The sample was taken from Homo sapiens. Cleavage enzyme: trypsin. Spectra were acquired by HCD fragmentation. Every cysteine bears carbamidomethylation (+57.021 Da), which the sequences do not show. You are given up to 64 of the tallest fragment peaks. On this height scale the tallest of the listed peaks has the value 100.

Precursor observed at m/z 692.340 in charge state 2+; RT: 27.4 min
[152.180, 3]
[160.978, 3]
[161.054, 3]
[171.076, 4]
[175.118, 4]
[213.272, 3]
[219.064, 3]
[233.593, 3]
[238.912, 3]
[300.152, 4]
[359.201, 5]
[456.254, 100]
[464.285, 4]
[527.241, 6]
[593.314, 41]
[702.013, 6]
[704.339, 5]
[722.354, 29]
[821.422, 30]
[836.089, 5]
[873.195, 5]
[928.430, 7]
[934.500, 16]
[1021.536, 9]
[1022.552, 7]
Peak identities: 175.118 y1 +R; 359.201 y3 +PS; 456.254 y4 +P; 593.314 y5 +H; 722.354 y6 +Q[+0.9840]; 821.422 y7 +V; 934.500 y8 +L; 1021.536 y9 +S; 928.430 b9; 704.339 y6-H2O
ID: SSSTSLVQ[+0.9840]HPPSR, confident
PTMs: deamidation on Q8 | Theoretical neutral mass: 1382.6790 Da | Explained intensity: 80% | Bond coverage: 8 of 12 | Source protein: PDZ domain-containing protein MAGIX (MAGIX, Q9H6Y5) | Location: 247-259 | Taxon: Homo sapiens | Observed mass: 1382.665 Da | Order taken from the database: S1-T4, P11-S12